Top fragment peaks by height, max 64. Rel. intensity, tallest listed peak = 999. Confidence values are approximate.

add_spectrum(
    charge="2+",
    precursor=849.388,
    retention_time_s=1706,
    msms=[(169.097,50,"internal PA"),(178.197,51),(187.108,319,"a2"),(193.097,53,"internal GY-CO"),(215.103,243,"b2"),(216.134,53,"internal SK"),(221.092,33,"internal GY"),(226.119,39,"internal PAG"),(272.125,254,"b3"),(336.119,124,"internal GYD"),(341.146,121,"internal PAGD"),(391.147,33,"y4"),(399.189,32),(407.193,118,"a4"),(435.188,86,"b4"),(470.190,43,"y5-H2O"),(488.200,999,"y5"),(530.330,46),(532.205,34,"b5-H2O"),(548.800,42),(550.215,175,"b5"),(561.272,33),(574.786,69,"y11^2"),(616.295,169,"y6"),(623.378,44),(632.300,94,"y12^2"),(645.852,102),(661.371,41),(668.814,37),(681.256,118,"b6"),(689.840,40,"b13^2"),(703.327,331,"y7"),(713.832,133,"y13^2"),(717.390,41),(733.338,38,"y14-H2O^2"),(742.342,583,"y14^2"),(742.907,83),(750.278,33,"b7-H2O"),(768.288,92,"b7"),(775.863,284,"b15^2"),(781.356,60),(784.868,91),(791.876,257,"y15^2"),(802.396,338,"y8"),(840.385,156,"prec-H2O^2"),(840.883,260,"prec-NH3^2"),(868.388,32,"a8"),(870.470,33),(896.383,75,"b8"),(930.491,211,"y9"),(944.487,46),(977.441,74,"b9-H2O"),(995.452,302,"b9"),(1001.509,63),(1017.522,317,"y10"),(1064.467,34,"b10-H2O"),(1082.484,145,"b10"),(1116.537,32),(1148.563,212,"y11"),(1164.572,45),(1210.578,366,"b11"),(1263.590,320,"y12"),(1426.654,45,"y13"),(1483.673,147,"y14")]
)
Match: DVGYDMSKVSKPAGDE - 99%
Explained intensity: 90%
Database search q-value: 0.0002
Source protein: Uncharacterized protein (PHYPA_012035, A9U2E8)
Protein positions: 119-134
Protein's organism: Physcomitrium patens
Measured neutral mass: 1696.761 Da

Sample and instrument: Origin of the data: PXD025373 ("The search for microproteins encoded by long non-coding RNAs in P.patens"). The origin of the sample is Physcomitrium patens. Recorded for this sample: material: gametophore; extract: endogenous peptides. Digestion enzyme: none used. Measured on Q Exactive HF (HCD).